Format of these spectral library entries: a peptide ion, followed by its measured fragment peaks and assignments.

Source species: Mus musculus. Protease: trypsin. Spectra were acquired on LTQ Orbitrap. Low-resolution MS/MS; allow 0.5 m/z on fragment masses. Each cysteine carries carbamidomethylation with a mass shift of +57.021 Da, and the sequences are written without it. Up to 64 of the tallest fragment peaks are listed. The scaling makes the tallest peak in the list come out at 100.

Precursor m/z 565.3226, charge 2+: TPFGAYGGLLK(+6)
    (173.21 7%)
    (199.25 4%)
    (205.14 3%)
    (304.24 33%)
    (318.13 25%) <a3>
    (328.11 4%) <b3-H2O>
    (345.38 7%)
    (346.17 10%) <b3>
    (420.23 4%)
    (446.38 3%)
    (449.17 7%)
    (456.16 6%) <b5-H2O>
    (465.43 3%)
    (466.40 26%) <y9++>
    (474.13 5%) <b5>
    (475.28 14%) <y5-H2O>
    (476.22 5%)
    (488.67 3%)
    (493.22 100%) <y5>
    (494.13 5%) <y5 13C>
    (503.50 4%)
    (511.12 6%)
    (514.69 46%) <y10++>
    (515.39 12%)
    (516.77 4%)
    (518.49 3%)
    (519.71 7%)
    (521.35 6%)
    (528.67 17%)
    (529.48 21%)
    (530.43 3%)
    (533.65 3%)
    (534.58 9%)
    (535.52 7%)
    (538.37 4%)
    (540.71 11%)
    (541.94 12%)
    (543.01 13%)
    (543.89 4%)
    (546.74 18%)
    (547.35 79%)
    (548.21 4%)
    (550.21 8%)
    (553.18 8%)
    (554.01 3%)
    (555.62 21%)
    (556.38 44%) <precursor-H2O++>
    (619.21 3%) <b6-H2O>
    (637.15 3%) <b6>
    (655.30 4%)
    (656.31 29%) <y6>
    (657.37 5%) <y6 13C>
    (671.31 4%)
    (676.27 3%) <b7-H2O>
    (727.41 19%) <y7>
    (728.32 6%) <y7 13C>
    (783.70 6%)
    (784.34 52%) <y8>
    (785.40 10%) <y8 13C>
    (846.34 3%) <b9-H2O>
    (931.40 44%) <y9>
    (932.34 10%) <y9 13C>
    (959.28 6%)
    (977.31 3%)
Est. probability: 0.99